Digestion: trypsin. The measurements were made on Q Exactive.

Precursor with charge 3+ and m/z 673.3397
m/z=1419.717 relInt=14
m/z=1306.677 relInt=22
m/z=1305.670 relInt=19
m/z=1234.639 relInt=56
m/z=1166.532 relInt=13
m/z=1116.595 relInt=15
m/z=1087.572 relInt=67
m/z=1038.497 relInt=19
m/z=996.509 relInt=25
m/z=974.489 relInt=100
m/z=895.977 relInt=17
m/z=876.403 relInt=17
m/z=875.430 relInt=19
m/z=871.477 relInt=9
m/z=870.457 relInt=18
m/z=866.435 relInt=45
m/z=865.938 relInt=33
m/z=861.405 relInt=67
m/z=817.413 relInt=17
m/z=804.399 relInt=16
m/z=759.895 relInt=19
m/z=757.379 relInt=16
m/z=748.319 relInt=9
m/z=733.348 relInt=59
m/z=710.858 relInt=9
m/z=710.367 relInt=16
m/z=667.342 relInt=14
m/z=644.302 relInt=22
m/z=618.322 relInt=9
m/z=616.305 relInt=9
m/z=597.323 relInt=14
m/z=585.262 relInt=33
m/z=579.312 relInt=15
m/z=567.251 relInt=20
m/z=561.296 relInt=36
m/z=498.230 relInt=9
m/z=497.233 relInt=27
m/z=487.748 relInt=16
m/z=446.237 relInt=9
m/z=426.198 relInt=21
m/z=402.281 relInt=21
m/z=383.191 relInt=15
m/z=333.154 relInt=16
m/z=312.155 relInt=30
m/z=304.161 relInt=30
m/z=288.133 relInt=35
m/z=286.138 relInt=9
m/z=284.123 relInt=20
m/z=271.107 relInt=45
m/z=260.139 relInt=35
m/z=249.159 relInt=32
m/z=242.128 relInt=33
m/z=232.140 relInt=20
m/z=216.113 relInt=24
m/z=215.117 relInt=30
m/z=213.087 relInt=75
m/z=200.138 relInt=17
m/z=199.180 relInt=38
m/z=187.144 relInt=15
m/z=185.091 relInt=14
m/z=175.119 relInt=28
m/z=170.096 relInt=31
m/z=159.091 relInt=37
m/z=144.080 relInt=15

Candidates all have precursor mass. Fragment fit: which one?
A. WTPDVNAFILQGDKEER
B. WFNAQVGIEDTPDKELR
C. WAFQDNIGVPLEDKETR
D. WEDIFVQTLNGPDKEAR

WTPDVNAFILQGDKEER, labeled A. Matched b and y ions: 16 for A, 1 for B, 1 for C and 2 for D.

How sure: 99%
Peaks accounted for: 974.489 (y8), 213.087 (int PD), 861.405 (y7), 1087.572 (y9), 733.348 (y6), 1234.639 (y10), 866.435 (y15(2+) isotope), 159.091 (imm. W), 561.296 (y4), 288.133 (b2), 260.139 (a2), 865.938 (y15(2+)), 304.161 (y2), 312.155 (int PDV), 175.119 (y1), 497.233 (int PDVNA), 1306.677 (y11 isotope), 644.302 (int PDVNAF), 426.198 (int PDVN), 759.895 (y13(2+)), 1305.670 (y11), 817.413 (y14(2+)), 710.367 (y12(2+)), 487.748 (y8(2+)), 333.154 (int NAF), 1419.717 (y12), 185.091 (int PD-CO), 446.237 (int NAFI)